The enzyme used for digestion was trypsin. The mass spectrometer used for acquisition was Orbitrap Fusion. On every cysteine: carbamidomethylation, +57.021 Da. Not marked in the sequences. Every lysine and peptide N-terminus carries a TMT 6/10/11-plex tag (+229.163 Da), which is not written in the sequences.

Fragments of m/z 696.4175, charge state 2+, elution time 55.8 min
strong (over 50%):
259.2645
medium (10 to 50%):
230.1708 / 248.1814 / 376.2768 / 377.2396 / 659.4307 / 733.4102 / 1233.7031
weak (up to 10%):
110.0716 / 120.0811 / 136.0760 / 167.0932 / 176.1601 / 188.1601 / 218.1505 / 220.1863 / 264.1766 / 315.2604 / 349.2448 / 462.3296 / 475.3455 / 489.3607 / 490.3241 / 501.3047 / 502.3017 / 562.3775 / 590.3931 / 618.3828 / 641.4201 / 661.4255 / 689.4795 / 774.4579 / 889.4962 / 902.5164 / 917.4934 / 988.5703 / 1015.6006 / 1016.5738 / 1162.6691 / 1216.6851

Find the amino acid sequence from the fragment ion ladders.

Neutral precursor mass: 1390.820 Da, from m/z 696.4175 at charge 2+.

From the C-terminus, the y series, with water plus one proton (19.018) as its origin:
y1 376.2768: +357.2590 = K(+229.16)
y2 475.3455: +99.0687 = V
y3 562.3775: +87.0320 = S
y4 659.4307: +97.0532 = P
y5 774.4579: +115.0272 = D
y6 902.5164: +128.0585 = Q
y7 1015.6006: +113.0842 = L/I
Gap between the last y ion and the whole peptide (MH+): 376.23 = F with the terminal +229.16

b ladder (N-terminus first), start = proton (1.007):
b1 377.2396: +376.2323 = F with the terminal +229.16
b2 490.3241: +113.0845 = L/I
b3 618.3828: +128.0587 = Q
b4 733.4102: +115.0274 = D
b6 917.4934: +184.0832 = a gap (could be P + S, in either order)
Between the last b ion and the whole peptide (MH+ - H2O): 456.32 = a gap (could be K(+229.16) + V, in either order)

This spectrum was matched to FLQDPSVK, which has a computed mass of 1390.823 Da. The ladders do not distinguish L from I.

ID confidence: confident
Annotated peaks: {"imm(F)": 120.0811, "tag ion": 230.1708, "a1+": 349.2448, "y1+": 376.2768, "b1+": 377.2396, "a2+": 462.3296, "y2+": 475.3455, "b2+": 490.3241, "y3+": 562.3775, "a3+": 590.3931, "b3+": 618.3828, "y4-H2O+": 641.4201, "y4+": 659.4307, "b4+": 733.4102, "y5+": 774.4579, "a6+": 889.4962, "y6+": 902.5164, "b6+": 917.4934, "y7+": 1015.6006}